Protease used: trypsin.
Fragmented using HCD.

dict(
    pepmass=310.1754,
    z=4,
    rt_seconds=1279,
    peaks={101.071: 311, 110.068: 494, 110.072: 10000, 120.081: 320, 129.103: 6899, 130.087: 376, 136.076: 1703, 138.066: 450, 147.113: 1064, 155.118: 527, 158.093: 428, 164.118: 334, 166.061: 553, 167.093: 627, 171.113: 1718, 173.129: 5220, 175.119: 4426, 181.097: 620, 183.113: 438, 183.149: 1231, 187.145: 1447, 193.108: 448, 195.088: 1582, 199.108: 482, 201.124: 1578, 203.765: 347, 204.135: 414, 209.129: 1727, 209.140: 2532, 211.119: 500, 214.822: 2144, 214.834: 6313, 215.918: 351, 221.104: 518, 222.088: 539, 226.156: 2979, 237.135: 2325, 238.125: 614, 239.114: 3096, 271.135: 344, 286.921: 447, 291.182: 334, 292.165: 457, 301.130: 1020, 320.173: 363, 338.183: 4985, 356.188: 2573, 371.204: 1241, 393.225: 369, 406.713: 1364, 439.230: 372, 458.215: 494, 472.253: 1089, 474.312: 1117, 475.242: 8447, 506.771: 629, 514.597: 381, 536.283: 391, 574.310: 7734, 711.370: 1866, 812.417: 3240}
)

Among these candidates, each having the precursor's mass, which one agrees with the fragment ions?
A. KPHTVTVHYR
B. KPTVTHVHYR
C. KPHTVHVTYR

Chosen: B (KPTVTHVHYR). Count the b and y ions that match: 7 for A, 11 for B and 5 for C.

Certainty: confident
What each peak is: H immonium 110.072, y3 475.242, y4 574.310, int(TV-28) 173.129, y2 338.183, y1 175.119, y6 812.417, int(TH) 239.114, b2 226.156, y5^2 356.188, int(HV-28) 209.140, int(HV) 237.135, y5 711.370, b2-17 209.129, int(PT-28) 171.113, Y immonium 136.076, int(TV) 201.124, y6^2 406.713, int(HY) 301.130, y8^2 506.771, int(PT-18) 181.097, y3^2 238.125, int(TH-18) 221.104, int(TH-28) 211.119, y3-17 458.215, int(PT) 199.108, int(TV-18) 183.113, y1-17 158.093, int(PTVTH) 536.283, int(TVTH) 439.230, y2-18 320.173